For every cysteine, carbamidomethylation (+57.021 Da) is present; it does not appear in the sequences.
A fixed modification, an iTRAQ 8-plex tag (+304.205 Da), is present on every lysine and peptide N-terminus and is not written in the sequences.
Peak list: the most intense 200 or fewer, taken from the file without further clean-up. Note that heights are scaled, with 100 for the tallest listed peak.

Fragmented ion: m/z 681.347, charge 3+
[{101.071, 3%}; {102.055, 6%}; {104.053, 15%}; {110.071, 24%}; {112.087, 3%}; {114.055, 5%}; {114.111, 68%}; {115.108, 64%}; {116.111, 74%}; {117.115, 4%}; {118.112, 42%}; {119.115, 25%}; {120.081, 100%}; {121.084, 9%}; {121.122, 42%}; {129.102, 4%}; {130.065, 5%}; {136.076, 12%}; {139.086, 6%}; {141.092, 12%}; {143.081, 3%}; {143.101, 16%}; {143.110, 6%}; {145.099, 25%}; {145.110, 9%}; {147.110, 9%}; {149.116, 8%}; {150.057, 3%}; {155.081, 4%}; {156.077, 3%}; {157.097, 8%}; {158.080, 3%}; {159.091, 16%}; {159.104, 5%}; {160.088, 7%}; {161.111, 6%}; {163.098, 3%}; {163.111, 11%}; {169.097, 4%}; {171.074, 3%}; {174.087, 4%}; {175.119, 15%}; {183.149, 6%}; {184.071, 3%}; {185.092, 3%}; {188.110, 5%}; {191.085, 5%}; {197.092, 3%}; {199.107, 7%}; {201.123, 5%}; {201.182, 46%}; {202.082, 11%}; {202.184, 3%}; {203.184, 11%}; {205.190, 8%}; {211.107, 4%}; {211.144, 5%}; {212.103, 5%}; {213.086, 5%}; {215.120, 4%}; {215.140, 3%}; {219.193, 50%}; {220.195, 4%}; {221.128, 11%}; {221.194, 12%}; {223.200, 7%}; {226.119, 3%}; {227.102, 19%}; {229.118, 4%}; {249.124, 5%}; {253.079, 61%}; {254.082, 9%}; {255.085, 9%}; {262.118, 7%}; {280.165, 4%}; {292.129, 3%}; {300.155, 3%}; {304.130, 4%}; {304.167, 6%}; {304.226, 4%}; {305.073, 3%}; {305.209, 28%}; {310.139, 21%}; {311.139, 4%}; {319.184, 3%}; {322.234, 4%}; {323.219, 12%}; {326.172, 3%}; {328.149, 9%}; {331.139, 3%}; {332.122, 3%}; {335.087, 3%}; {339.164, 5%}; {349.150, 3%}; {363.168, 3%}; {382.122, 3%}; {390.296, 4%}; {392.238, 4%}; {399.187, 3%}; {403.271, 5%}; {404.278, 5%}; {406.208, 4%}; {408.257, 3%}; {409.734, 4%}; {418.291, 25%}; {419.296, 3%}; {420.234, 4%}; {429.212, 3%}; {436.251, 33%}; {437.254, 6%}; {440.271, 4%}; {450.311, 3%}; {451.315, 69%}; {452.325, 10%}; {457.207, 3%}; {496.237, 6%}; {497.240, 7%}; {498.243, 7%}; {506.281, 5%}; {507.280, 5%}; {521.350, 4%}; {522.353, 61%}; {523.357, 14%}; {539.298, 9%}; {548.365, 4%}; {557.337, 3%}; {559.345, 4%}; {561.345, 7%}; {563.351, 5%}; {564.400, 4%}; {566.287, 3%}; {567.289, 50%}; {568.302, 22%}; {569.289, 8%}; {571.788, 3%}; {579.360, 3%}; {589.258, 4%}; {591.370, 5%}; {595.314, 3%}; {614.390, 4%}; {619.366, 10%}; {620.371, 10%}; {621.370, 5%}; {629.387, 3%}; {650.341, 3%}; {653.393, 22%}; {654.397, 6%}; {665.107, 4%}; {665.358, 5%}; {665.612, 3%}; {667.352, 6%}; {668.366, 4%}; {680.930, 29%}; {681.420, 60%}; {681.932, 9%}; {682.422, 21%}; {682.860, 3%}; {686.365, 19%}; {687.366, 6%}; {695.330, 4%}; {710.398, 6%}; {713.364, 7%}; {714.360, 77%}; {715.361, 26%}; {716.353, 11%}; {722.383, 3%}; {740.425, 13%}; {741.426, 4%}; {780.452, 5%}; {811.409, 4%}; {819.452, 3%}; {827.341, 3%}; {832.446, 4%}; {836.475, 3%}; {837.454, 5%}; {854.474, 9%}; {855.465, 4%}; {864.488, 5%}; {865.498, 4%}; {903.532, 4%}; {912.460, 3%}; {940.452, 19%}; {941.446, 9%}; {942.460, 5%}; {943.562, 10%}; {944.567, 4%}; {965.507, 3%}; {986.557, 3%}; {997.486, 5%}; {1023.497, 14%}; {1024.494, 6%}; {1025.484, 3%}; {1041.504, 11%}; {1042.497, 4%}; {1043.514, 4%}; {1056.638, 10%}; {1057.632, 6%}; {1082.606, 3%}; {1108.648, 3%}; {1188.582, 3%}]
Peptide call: MMFPETFNSMAK
Probability: 99%
Chemical formula: C77[13C]14H144N20[15N]2O24S3
Matched intensity: 41%
Cleavages seen: 11 of 11
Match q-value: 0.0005
Organism: Penaeus vannamei
Observed mass: 2041.019 Da
Peak assignments:
| m/z | ion |
|---|---|
| 451.315 | y1 |
| 522.353 | y2 |
| 653.393 | y3 |
| 740.425 | y4 |
| 854.474 | y5 |
| 436.251 | b1 |
| 567.289 | b2 |
| 714.360 | b3 |
| 811.409 | b4 |
| 940.452 | b5 |
| 1041.504 | b6 |
| 1188.582 | b7 |
| 1023.497 | b6-H2O |
| 408.257 | a1 |
| 539.298 | a2 |
| 686.365 | a3 |
| 912.460 | a5 |
| 310.139 | int PET-H2O |
| 328.149 | int PET |
| 331.139 | int FNS-H2O |
| 349.150 | int FNS |
| 589.258 | int PETFN |
| 102.055 | immonium E |
| 104.053 | immonium M |
| 305.209 | whole tag |
| 114.111 | reporter |
| 115.108 | reporter |
| 116.111 | reporter |
| 117.115 | reporter |
| 118.112 | reporter |
| 119.115 | reporter |
| 121.122 | reporter |
| 437.254 | b1 iso1 |
| 523.357 | y2 iso1 |
| 654.397 | y3 iso1 |
| 687.366 | a3 iso1 |
| 715.361 | b3 iso1 |
| 741.426 | y4 iso1 |
| 1024.494 | b6-H2O iso1 |

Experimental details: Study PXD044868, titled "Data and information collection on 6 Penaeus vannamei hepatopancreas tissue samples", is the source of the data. The sample was obtained from Penaeus vannamei. Sample conditions: material: hepatopancreas; treatment: white spot syndrome virus infection; time: 12 h post infection. Proteins were subjected to digestion with trypsin. MS instrument: Q Exactive HF.